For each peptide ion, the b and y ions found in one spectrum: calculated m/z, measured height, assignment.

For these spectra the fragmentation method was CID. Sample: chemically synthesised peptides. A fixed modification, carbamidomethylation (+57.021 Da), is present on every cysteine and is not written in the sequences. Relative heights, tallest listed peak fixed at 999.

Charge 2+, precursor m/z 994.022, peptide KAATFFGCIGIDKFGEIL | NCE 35
372.224	21	b(4)
374.229	7	y(3)
431.250	7	y(4)
496.277	6	y(9)(2+)
519.293	71	b(5)
527.263	11	b(10)(2+)
578.318	46	y(5)
641.318	5	b(12)(2+)
661.345	8	y(12)(2+)
666.361	161	b(6)
705.366	37	b(13)(2+)
706.413	239	y(6)
723.382	60	b(7)
778.900	241	b(14)(2+)
807.411	80	b(15)(2+)
808.413	36	y(14)(2+)
821.440	184	y(7)
858.937	19	y(15)(2+)
871.932	521	b(16)(2+)
883.413	134	b(8)
894.455	11	y(16)(2+)
928.474	999	b(17)(2+)
934.524	52	y(8)
991.546	1	y(9)
996.497	114	b(9)
1053.519	84	b(10)
1104.630	80	y(10)
1166.603	354	b(11)
1264.661	69	y(11)
1281.630	333	b(12)
1321.682	187	y(12)
1409.725	119	b(13)
1468.750	137	y(13)
1556.793	20	b(14)
1613.814	13	b(15)
1615.819	75	y(14)
1716.867	39	y(15)
1742.857	8	b(16)
1787.904	21	y(16)
1855.941	1	b(17)
1858.941	15	y(17)

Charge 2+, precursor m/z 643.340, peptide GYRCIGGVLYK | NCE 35
221.092	12	b(2)
290.179	7	y(5)(2+)
310.176	331	y(2)
375.231	10	y(7)(2+)
377.193	40	b(3)
382.679	8	b(7)(2+)
423.260	198	y(3)
432.213	7	b(8)(2+)
455.247	18	y(8)(2+)
488.755	29	b(9)(2+)
522.329	45	y(4)
533.297	26	y(9)(2+)
537.224	64	b(4)
570.287	155	b(10)(2+)
579.350	74	y(5)
636.372	125	y(6)
650.308	20	b(5)
707.329	46	b(6)
749.456	26	y(7)
764.351	69	b(7)
863.419	409	b(8)
909.486	98	y(8)
976.503	999	b(9)
1139.567	537	b(10)

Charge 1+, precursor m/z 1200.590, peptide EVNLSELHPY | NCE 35
343.161	3	b(3)
416.193	55	y(3)
456.245	19	b(4)
529.277	29	y(4)
543.277	7	b(5)
658.320	16	y(5)
672.320	46	b(6)
745.352	23	y(6)
785.404	157	b(7)
858.436	18	y(7)
922.463	999	b(8)
972.479	23	y(8)
1019.516	75	b(9)
1071.547	21	y(9)

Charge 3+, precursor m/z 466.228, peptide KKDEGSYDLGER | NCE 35
129.102	1	b(2)(2+)
175.119	62	y(1)
181.095	5	y(3)(2+)
237.637	57	y(4)(2+)
251.137	31	b(4)(2+)
257.197	13	b(2)
295.151	24	y(5)(2+)
304.162	78	y(2)
323.164	33	b(6)(2+)
361.183	999	y(3)
372.224	66	b(3)
376.682	120	y(6)(2+)
404.695	145	b(7)(2+)
420.198	22	y(7)(2+)
448.709	130	y(8)(2+)
462.209	1	b(8)(2+)
474.267	501	y(4)
501.267	118	b(4)
513.230	5	y(9)(2+)
518.751	207	b(9)(2+)
547.262	59	b(10)(2+)
558.288	46	b(5)
589.294	581	y(5)
611.783	41	b(11)(2+)
634.791	102	y(11)(2+)
645.320	99	b(6)
752.357	90	y(6)
808.384	42	b(7)
839.389	10	y(7)
896.411	9	y(8)
923.411	42	b(8)
1025.453	1	y(9)
1036.495	1	b(9)
1093.516	1	b(10)
1140.480	1	y(10)

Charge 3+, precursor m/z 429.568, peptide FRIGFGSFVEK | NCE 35
147.113	105	y(1)
188.116	23	y(3)(2+)
209.134	3	b(3)(2+)
237.645	47	b(4)(2+)
261.650	408	y(4)(2+)
276.155	176	y(2)
304.177	195	b(2)
305.166	432	y(5)(2+)
311.179	617	b(5)(2+)
333.676	651	y(6)(2+)
339.690	347	b(6)(2+)
375.224	914	y(3)
383.206	602	b(7)(2+)
407.211	286	y(7)(2+)
435.721	8	y(8)(2+)
456.740	279	b(8)(2+)
474.282	316	b(4)
492.263	445	y(9)(2+)
506.274	121	b(9)(2+)
522.292	999	y(4)
570.795	305	b(10)(2+)
609.324	460	y(5)
621.351	630	b(5)
666.346	934	y(6)
678.372	330	b(6)
765.404	169	b(7)
813.414	46	y(7)
870.436	14	y(8)
912.473	24	b(8)
1011.541	6	b(9)

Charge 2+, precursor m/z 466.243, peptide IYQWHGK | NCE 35
204.134	1	y(2)
264.140	1	y(4)(2+)
277.155	265	b(2)
341.193	92	y(3)
364.679	3	b(5)(2+)
405.213	117	b(3)
409.701	440	y(6)(2+)
527.273	459	y(4)
591.293	22	b(4)
655.331	999	y(5)
728.352	109	b(5)
785.373	88	b(6)
818.394	346	y(6)

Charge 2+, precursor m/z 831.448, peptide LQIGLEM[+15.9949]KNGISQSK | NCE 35
234.145	10	y(2)
242.150	60	b(2)
355.234	78	b(3)
362.203	60	y(3)
367.196	62	y(7)(2+)
412.255	43	b(4)
431.243	41	y(8)(2+)
449.235	276	y(4)
465.260	25	b(8)(2+)
522.281	25	b(9)(2+)
525.340	87	b(5)
550.792	65	b(10)(2+)
562.320	98	y(5)
569.282	140	y(10)(2+)
607.334	47	b(11)(2+)
619.341	324	y(6)
625.824	131	y(11)(2+)
654.335	293	y(12)(2+)
654.382	293	b(6)
710.877	999	y(13)(2+)
714.879	227	b(13)(2+)
733.384	290	y(7)
758.395	689	b(14)(2+)
801.417	677	b(7)
861.479	228	y(8)
929.512	136	b(8)
1008.514	348	y(9)
1043.555	384	b(9)
1100.577	84	b(10)
1137.557	251	y(10)
1213.661	355	b(11)
1250.641	88	y(11)
1300.693	97	b(12)
1307.662	354	y(12)
1420.746	147	y(13)
1428.752	74	b(13)
1515.784	130	b(14)

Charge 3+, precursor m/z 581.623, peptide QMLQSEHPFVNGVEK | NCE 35
188.116	1	y(3)(2+)
260.106	26	b(2)
273.648	2	y(5)(2+)
276.155	14	y(2)
323.182	6	y(6)(2+)
373.190	71	b(3)
375.224	6	y(3)
396.716	5	y(7)(2+)
427.695	13	b(7)(2+)
432.245	14	y(4)
445.243	853	y(8)(2+)
476.221	7	b(8)(2+)
501.249	10	b(4)
513.772	218	y(9)(2+)
546.288	41	y(5)
549.755	16	b(9)(2+)
578.293	7	y(10)(2+)
588.281	1	b(5)
599.290	3	b(10)(2+)
621.809	999	y(11)(2+)
645.357	81	y(6)
656.311	2	b(11)(2+)
685.839	438	y(12)(2+)
717.324	8	b(6)
734.356	11	b(13)(2+)
742.381	610	y(13)(2+)
792.425	61	y(7)
798.877	37	b(14)(2+)
807.901	68	y(14)(2+)
854.383	15	b(7)
889.478	305	y(8)
951.435	3	b(8)
1026.537	6	y(9)
1155.579	1	y(10)
1197.572	1	b(10)
1242.611	1	y(11)

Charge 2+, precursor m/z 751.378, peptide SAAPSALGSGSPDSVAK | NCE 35
218.150	8	y(2)
230.114	3	b(3)
317.218	5	y(3)
327.166	3	b(4)
404.250	17	y(4)
414.198	15	b(5)
424.211	1	y(9)(2+)
485.235	62	b(6)
509.264	7	y(11)(2+)
519.277	6	y(5)
588.299	1	y(13)(2+)
598.320	133	b(7)
616.330	146	y(6)
636.825	999	y(14)(2+)
655.341	45	b(8)
672.344	134	y(15)(2+)
703.362	73	y(7)
707.862	3	y(16)(2+)
742.373	178	b(9)
760.384	106	y(8)
799.394	43	b(10)
847.416	109	y(9)
886.427	81	b(11)
904.437	352	y(10)
983.479	4	b(12)
1017.521	138	y(11)
1088.558	29	y(12)
1098.506	11	b(13)
1175.590	5	y(13)
1185.538	8	b(14)
1272.643	50	y(14)
1284.607	37	b(15)
1343.680	3	y(15)
1355.644	26	b(16)
1414.717	1	y(16)

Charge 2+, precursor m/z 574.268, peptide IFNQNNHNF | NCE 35
166.086	7	y(1)
261.160	287	b(2)
266.119	1	y(4)(2+)
280.129	37	y(2)
323.141	2	y(5)(2+)
375.203	77	b(3)
387.170	10	y(6)(2+)
417.188	89	y(3)
444.191	348	y(7)(2+)
491.728	333	b(8)(2+)
503.261	99	b(4)
517.726	342	y(8)(2+)
531.231	112	y(4)
617.304	57	b(5)
645.274	271	y(5)
731.347	33	b(6)
773.333	148	y(6)
868.406	60	b(7)
887.375	999	y(7)
982.449	34	b(8)
1034.444	82	y(8)

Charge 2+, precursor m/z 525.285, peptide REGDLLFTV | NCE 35
219.134	244	y(2)
286.145	2	b(5)(2+)
286.151	2	b(2)
342.687	4	b(6)(2+)
343.172	2	b(3)
366.202	132	y(3)
416.222	68	b(7)(2+)
458.199	74	b(4)
466.745	999	b(8)(2+)
479.286	24	y(4)
571.283	34	b(5)
592.370	6	y(5)
684.367	208	b(6)
707.397	2	y(6)
764.419	2	y(7)
831.436	516	b(7)
932.484	103	b(8)

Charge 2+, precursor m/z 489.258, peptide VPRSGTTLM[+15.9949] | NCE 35
166.053	388	y(1)
197.128	15	b(2)
249.145	1	b(5)(2+)
279.137	185	y(2)
299.669	1	b(6)(2+)
350.193	7	b(7)(2+)
353.230	66	b(3)
380.185	49	y(3)
391.197	7	y(7)(2+)
406.735	67	b(8)(2+)
439.724	440	y(8)(2+)
481.233	172	y(4)
497.283	21	b(5)
538.254	6	y(5)
598.331	106	b(6)
625.286	55	y(6)
699.378	209	b(7)
781.387	57	y(7)
812.462	999	b(8)
878.440	50	y(8)